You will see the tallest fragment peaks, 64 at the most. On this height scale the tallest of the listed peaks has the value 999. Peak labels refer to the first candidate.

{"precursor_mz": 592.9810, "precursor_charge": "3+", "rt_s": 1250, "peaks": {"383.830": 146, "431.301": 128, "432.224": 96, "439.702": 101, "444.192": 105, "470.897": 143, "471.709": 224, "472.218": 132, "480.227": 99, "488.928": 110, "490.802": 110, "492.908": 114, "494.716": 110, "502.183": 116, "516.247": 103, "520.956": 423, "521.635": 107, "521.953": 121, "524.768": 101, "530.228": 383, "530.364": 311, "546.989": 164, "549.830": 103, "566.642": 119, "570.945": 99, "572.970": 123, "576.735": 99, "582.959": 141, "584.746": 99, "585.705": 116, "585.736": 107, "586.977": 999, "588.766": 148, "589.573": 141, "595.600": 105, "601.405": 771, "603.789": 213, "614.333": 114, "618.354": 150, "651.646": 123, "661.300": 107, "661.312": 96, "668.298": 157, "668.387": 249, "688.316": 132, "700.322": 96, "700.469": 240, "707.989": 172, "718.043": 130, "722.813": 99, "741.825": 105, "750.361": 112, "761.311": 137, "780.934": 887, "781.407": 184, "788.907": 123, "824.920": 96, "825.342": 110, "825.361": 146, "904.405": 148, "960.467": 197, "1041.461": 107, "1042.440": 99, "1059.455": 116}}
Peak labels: y3 431.301, b8-H2O^2 494.716, y13^3 520.956, b9-H2O^2 530.228, y4 530.364, p-H2O^3 586.977, b10^2 588.766, y5 601.405, y11^2 668.387, y6 700.469, y13^2 780.934, b7-H2O 825.361, b9-H2O 1059.455
ID: ESPQTHYYAVAVVK[Carbamidomethyl]K
Estimated probability: 35%
Close rivals: -

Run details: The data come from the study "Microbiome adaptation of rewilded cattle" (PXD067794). Material from Bos taurus was analysed. Microbial cells washed off faeces with tert-butanol/Tween buffer, bead-beaten in SDS lysis buffer, cleaned by SDS-PAGE, in-gel trypsin digestion; nano-LC-MS/MS on a timsTOF Pro. Conditions of this sample: material: feces; setting: rewilded free-ranging herd, forest and coastal foraging; extract: microbial cell protein, in-gel tryptic digest. Cleavage enzyme: trypsin. Source instrument: timsTOF Pro.